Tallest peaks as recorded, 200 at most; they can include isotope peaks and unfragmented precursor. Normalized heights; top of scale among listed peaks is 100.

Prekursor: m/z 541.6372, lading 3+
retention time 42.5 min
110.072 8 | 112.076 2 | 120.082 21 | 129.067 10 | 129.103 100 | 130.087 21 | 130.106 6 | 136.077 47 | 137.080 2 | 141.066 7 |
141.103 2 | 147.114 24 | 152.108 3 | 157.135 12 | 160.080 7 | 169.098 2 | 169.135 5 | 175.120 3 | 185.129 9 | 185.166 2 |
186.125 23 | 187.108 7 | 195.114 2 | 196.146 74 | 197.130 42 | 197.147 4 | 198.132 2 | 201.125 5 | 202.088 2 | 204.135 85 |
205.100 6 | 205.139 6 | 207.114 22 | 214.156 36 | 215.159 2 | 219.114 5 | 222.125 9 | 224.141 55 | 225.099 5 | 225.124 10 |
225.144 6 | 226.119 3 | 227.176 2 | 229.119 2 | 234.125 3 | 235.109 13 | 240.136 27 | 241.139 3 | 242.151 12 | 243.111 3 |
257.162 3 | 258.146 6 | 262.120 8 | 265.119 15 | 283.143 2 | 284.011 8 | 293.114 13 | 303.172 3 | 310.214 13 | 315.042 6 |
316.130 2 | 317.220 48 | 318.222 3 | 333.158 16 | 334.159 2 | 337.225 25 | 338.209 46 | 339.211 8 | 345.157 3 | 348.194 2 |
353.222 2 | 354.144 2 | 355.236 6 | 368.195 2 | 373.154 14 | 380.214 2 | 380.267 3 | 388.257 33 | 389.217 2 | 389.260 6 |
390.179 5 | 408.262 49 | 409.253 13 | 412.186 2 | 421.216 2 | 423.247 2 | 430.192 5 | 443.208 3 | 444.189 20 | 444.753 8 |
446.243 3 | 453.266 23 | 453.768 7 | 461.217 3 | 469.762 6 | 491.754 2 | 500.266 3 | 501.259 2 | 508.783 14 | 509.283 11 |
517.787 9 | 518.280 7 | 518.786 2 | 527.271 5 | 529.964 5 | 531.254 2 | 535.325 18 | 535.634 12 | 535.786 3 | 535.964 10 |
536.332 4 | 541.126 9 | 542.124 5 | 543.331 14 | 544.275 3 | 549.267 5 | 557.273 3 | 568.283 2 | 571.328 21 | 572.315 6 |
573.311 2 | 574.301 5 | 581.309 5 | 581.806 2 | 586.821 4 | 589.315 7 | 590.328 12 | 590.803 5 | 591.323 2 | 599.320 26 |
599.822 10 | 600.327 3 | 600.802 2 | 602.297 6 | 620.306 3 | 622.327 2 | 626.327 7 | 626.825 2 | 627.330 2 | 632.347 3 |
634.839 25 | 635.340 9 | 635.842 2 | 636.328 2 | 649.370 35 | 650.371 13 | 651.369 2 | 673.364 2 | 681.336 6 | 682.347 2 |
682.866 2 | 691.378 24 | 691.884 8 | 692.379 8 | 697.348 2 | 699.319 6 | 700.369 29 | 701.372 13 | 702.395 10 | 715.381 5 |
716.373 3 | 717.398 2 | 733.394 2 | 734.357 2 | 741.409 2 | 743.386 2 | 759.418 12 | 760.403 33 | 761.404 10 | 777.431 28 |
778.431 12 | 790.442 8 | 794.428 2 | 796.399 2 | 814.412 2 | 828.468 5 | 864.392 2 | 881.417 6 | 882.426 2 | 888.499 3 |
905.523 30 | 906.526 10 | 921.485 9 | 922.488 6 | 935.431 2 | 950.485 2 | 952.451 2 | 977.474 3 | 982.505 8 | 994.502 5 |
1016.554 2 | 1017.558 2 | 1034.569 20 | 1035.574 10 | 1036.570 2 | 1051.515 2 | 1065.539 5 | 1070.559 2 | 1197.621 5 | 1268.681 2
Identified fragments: y1 (147.11) | y2 (204.14) | y3 (317.22) | y4 (388.26) | y5 (535.33) | y6 (649.37) | y7 (777.43) | y7++ (389.22) | y8 (905.52) | y8++ (453.27) | y9 (1034.57) | y9++ (517.79) | y10 (1197.62) | y10++ (599.32) | y11 (1268.68) | y11++ (634.84) | y12++ (691.38) | b2 (242.15) | b3 (355.24) | y1-H2O (129.10) | y1-NH3 (130.09) | y2-H2O (186.13) | y2-NH3 (187.11) | y6-NH3 (632.35) | y7-NH3 (760.40) | y8-NH3 (888.50) | y8-NH3++ (444.75) | y9-H2O (1016.55) | y9-H2O++ (508.78) | y10-NH3++ (590.80) | y11-NH3++ (626.33) | y12-NH3++ (682.87) | b2-H2O (224.14) | b2-NH3 (225.12) | b3-H2O (337.23) | b3-NH3 (338.21) | b4-H2O (408.26) | b5-H2O (571.33) | b5-NH3 (572.32) | b6-H2O (700.37) | b7-H2O (828.47) | b9-H2O (1070.56) | b9-H2O++ (535.79) | a2 (214.16) | prec-H2O+++ (535.63) | int LA-CO (157.14) | int LA (185.13) | int AY-CO (207.11) | int FA (219.11) | int LL (227.18) | int NF-CO (234.13) | int AY (235.11) | int EK-H2O (240.14) | int QN (243.11) | int KQ (257.16) | int EK (258.15) | int NF (262.12) | int YE-CO (265.12) | int YE (293.11) | int NFA (333.16) | int LAY (348.19) | int QNF (390.18) | int NFAL (446.24) | int QNFA (461.22) | int YEKQ (549.27) | imm(F) (120.08) | imm(Y) (136.08) | y1-H2O 13C (130.11) | imm(Y) 13C (137.08) | y2 13C (205.14) | a2 13C (215.16) | b2-H2O 13C (225.14) | int EK-H2O 13C (241.14) | y3 13C (318.22) | int NFA 13C (334.16) | b3-NH3 13C (339.21) | y4 13C (389.26) | y8++ 13C (453.77) | y9-H2O++ 13C (509.28) | prec-H2O+++ 13C (535.96) | y10++ 13C (599.82) | y10++ 13C2 (600.33) | y11-NH3++ 13C (626.83) | y11-NH3++ 13C2 (627.33) | y11++ 13C (635.34) | y11++ 13C2 (635.84) | y6 13C (650.37) | y6 13C2 (651.37) | y12++ 13C (691.88) | y12++ 13C2 (692.38) | b6-H2O 13C (701.37) | y7-NH3 13C (761.40) | y7 13C (778.43) | y8 13C (906.53) | y9-H2O 13C (1017.56) | y9 13C (1035.57) | y9 13C2 (1036.57)
Suggested sequence: QLLAYEKQNFALGK [99%]
Calculated monoisotopic mass: 1621.8828 Da; Explained intensity: 71%; Cleavages seen: 12 of 13; Organism: Homo sapiens; Observed mass: 1621.890 Da; Order not fixed by the main ion series: Q1-L2
Further peaks fit a co-eluting peptide: MTESHLMVTSQSLR, 3+, precursor 540.60. Ions: y1 (175.12) | y5 (590.33) | b6 (699.32) | y7 (790.44) | y8 (921.49)

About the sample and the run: Sample from Homo sapiens. Digestion: trypsin. Fragmentation = HCD.